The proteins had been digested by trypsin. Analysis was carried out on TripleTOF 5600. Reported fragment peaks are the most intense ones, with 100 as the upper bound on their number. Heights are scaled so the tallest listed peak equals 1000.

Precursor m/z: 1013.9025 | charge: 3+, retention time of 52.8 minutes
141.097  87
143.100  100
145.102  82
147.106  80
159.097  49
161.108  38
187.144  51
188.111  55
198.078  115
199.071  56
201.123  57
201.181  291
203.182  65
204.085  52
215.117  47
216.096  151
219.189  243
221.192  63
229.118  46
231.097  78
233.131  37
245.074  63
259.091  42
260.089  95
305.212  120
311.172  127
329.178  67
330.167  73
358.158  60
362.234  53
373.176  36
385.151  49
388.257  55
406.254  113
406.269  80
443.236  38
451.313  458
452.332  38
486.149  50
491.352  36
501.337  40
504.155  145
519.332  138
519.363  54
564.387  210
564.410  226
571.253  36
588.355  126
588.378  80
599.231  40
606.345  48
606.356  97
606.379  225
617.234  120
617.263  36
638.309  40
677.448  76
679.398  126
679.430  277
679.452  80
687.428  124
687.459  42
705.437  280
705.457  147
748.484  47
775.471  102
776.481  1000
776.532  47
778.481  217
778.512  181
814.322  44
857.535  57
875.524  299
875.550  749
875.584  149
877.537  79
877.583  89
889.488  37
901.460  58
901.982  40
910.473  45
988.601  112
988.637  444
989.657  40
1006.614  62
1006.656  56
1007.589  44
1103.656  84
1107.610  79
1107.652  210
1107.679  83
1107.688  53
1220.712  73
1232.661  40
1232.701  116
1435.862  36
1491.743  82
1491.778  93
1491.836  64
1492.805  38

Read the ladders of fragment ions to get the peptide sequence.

Precursor at m/z 1013.9025 and 3+, hence neutral mass 3038.686 Da.

Here is the y series, read from the C-terminus and starting from water plus a proton (19.018):
y1 451.313: +432.295 = K(+304.21)
y2 564.410: +113.097 = L/I
y3 679.430: +115.020 = D
y4 778.512: +99.082 = V
y5 877.583: +99.071 = V
y6 1006.614: +129.031 = E
y7 1107.652: +101.038 = T
From the final y ion to the whole peptide (MH+): 1932.04 = residues not identified by this step

b series, N-terminal end first, starting from the mass of a proton (1.007):
b1 406.254: +405.247 = T with the terminal +304.21
b3 606.379: +200.125 = a gap consistent with L/I + S, or T + V
b4 705.437: +99.058 = V
b5 776.481: +71.044 = A
b6 875.550: +99.069 = V
b7 988.637: +113.087 = L/I
b8 1103.656: +115.019 = perhaps D
b9 1232.701: +129.045 = E
b? 1491.778: +259.077 = residues not identified by this step

Given the precursor mass, the b ion at 1491.778 and the y ion at 1107.652 break bonds that are 441.27 apart: residues not identified by this step

Putting the steps together: (+304.21)-T[200.125]VAVL[115.019]E[259.077][441.27]TEVVDLK(+304.21). This is not a full sequence. L stands for leucine or isoleucine, which have the same mass.

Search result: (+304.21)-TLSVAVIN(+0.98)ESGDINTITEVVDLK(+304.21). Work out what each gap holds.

LS accounts for the 200.125 gap (calc. 200.116).
N(+0.98) accounts for the 115.019 gap (calc. 115.027).
SGD accounts for the 259.077 gap (calc. 259.080).
INTI accounts for the 441.27 gap (calc. 441.259).
Total: 3038.685 Da calculated, 3038.686 Da from the precursor.

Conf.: 99%
Identified fragments:
int. LS: 201.12
int. NT: 216.10
int. IN(+0.98): 229.12
int. TE: 231.10
int. SGD: 260.09
tag ion: 305.21
int. TEV: 330.17
int. IN(+0.98)E: 358.16
b1: 406.25
y1: 451.31
a2: 491.35
b2-H2O: 501.34
y2: 564.41
b3-H2O: 588.36
b3: 606.38
a4: 677.45
y3: 679.43
b4-H2O: 687.43
b4: 705.44
a5: 748.48
b5: 776.48
y4: 778.51
b6-H2O: 857.54
b6: 875.55
y5: 877.58
y6-H2O: 988.60
b7: 988.64
y6: 1006.61
b8: 1103.66
y7: 1107.65
b9: 1232.70
b12: 1491.78